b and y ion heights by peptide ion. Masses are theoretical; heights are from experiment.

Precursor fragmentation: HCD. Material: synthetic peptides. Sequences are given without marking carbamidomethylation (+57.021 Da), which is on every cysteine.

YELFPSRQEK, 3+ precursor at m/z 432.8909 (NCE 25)
```
  502.780:100 = y8^2+
  567.301:92 = y9^2+
  372.704:89 = y6^2+
  744.400:62 = y6
  446.238:53 = y7^2+
  293.113:40 = b2
  147.113:5 = y1
  406.197:5 = b3
  891.468:5 = y7
  280.661:4 = y4^2+
  647.347:4 = y5
```

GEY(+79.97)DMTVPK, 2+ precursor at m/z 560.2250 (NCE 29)
```
  244.166:100 = y2
  933.379:30 = y7
  187.071:15 = b2
  147.113:12 = y1
  690.349:11 = y6
  430.101:10 = b3
  545.128:10 = b4
  343.234:9 = y3
  575.322:6 = y5
  444.282:5 = y4
  777.216:4 = b6
  676.168:2 = b5
  876.284:2 = b7
```

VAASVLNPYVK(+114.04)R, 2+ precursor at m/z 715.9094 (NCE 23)
```
  776.441:100 = y5
  1003.568:82 = y7
  890.484:75 = y6
  655.377:26 = b7
  428.250:22 = b5
  242.150:19 = b3
  630.857:16 = y10^2+
  1102.637:14 = y8
  541.334:13 = b6
  329.182:12 = b4
  595.338:12 = y9^2+
  175.119:11 = y1
  1189.669:11 = y9
  171.113:8 = b2
  417.257:7 = y2
```

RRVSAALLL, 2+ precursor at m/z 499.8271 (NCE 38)
```
  377.738:100 = b7^2+
  321.196:65 = b6^2+
  434.280:41 = b8^2+
  754.468:39 = b7
  641.384:33 = b6
  245.186:25 = y2
  132.102:14 = y1
  285.677:8 = b5^2+
  570.347:5 = b5
  867.552:4 = b8
  313.210:3 = b2
  412.278:3 = b3
  250.159:2 = b4^2+
```

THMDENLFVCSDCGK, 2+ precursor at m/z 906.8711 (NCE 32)
```
  239.114:100 = b2
  726.255:61 = y6
  972.391:41 = y8
  364.165:31 = y3
  1574.628:31 = y13
  370.154:30 = b3
  825.323:30 = y7
  566.224:29 = y5
  841.351:26 = b7
  1443.588:24 = y12
  485.181:19 = b4
  728.267:12 = b6
  988.419:11 = b8
  1085.475:10 = y9
  1199.518:9 = y10
  479.192:8 = y4
  614.224:7 = b5
  856.347:6 = y14^2+
  204.134:5 = y2
```

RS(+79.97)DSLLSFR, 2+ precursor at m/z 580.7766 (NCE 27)
```
  722.420:100 = y6
  175.119:68 = y1
  439.134:65 = b3
  837.446:56 = y7
  409.219:50 = y3
  324.107:44 = b2
  752.334:40 = b6
  522.303:32 = y4
  986.434:24 = b8
  635.388:20 = y5
  322.187:19 = y2
  1004.445:16 = y8
  320.129:11 = b5^2+
  639.250:10 = b5
  526.166:8 = b4
  839.366:8 = b7
```

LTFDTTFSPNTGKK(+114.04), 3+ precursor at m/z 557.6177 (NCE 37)
```
  758.416:100 = y6
  547.320:67 = y4
  661.363:58 = y5
  446.272:56 = y3
  261.156:41 = y1
  379.711:39 = y6^2+
  389.251:39 = y2
  215.139:36 = b2
  845.448:36 = y7
  992.516:11 = y8
  1093.564:7 = y9
  477.234:6 = b4
  578.282:4 = b5
  679.330:4 = b6
  362.207:3 = b3
  423.227:3 = y7^2+
  826.398:2 = b7
```

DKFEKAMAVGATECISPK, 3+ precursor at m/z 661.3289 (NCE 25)
```
  962.461:100 = y9
  834.403:50 = y7
  869.929:50 = y16^2+
  510.763:40 = b9^2+
  733.355:34 = y6
  331.198:30 = y3
  905.440:26 = y8
  244.166:24 = y2
  921.450:24 = b8
  244.129:22 = b2
  604.312:21 = y5
  147.113:17 = y1
  531.268:17 = y10^2+
  1061.530:17 = y10
  417.705:16 = y7^2+
  625.316:16 = b12^2+
  1020.518:15 = b9
  461.229:14 = b8^2+
  520.240:14 = b4
  539.273:13 = b10^2+
  796.395:13 = y15^2+
  574.792:11 = b11^2+
  850.413:9 = b7
  719.372:8 = b6
  391.198:7 = b3
  731.873:7 = y14^2+
  648.335:5 = b5
  425.710:4 = b7^2+
  453.223:4 = y8^2+
```

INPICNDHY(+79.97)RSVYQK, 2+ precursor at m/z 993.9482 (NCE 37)
```
  228.134:100 = b2
  880.385:56 = y13^2+
  1160.525:46 = y8
  325.187:36 = b3
  775.316:28 = y11^2+
  438.235:26 = y3
  275.171:17 = y2
  1023.466:16 = y7
  1275.552:15 = y9
  147.113:13 = y1
  780.436:13 = y6
  1389.595:13 = y10
  1549.662:13 = b12
  580.766:12 = y8^2+
  937.406:10 = y14^2+
  695.301:9 = y10^2+
  624.335:8 = y5
  537.303:6 = y4
  725.800:6 = b11^2+
```

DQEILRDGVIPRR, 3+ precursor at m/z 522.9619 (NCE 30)
```
  349.227:100 = y6^2+
  428.273:29 = y3
  662.396:29 = y11^2+
  870.432:29 = b7
  244.093:21 = b2
  1026.521:14 = b9
  175.119:7 = y1
  214.640:7 = y3^2+
  541.333:7 = y9^2+
```

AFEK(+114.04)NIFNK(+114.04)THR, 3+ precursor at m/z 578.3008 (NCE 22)
```
  757.895:100 = y10^2+
  572.305:39 = y8^2+
  693.373:30 = y9^2+
  219.113:21 = b2
  458.741:11 = y6^2+
  831.429:10 = y11^2+
  769.406:9 = y5
  385.207:5 = y5^2+
  413.226:5 = y3
  817.420:5 = b6
  916.475:5 = y6
  175.119:4 = y1
  515.283:4 = y7^2+
  590.293:4 = b4
  655.363:4 = y4
  779.892:4 = b11^2+
  312.178:3 = y2
  348.155:3 = b3
  704.336:3 = b5
  328.185:2 = y4^2+
  660.838:2 = b9^2+
  482.748:1 = b7^2+
  964.489:1 = b7
  1143.602:1 = y8
```

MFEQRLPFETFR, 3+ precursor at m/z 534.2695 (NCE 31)
```
  661.846:100 = y10^2+
  735.380:95 = y11^2+
  597.325:38 = y9^2+
  796.399:16 = y6
  552.278:9 = y4
  279.116:8 = b2
  175.119:7 = y1
  423.235:7 = y3
  699.346:7 = y5
  533.296:5 = y8^2+
  346.663:4 = b5^2+
  398.703:4 = y6^2+
  692.318:4 = b5
  805.403:4 = b6
  909.483:3 = y7
  322.187:1 = y2
```

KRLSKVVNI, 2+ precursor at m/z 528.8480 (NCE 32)
```
  811.551:100 = b7
  406.279:80 = b7^2+
  246.145:67 = y2
  712.483:67 = b6
  463.301:63 = b8^2+
  613.414:33 = b5
  356.745:28 = b6^2+
  345.213:11 = y3
  132.102:7 = y1
  285.203:7 = b2
  307.211:7 = b5^2+
  398.287:4 = b3
  464.801:4 = y8^2+
  485.319:4 = b4
  772.493:4 = y7
  925.594:4 = b8
```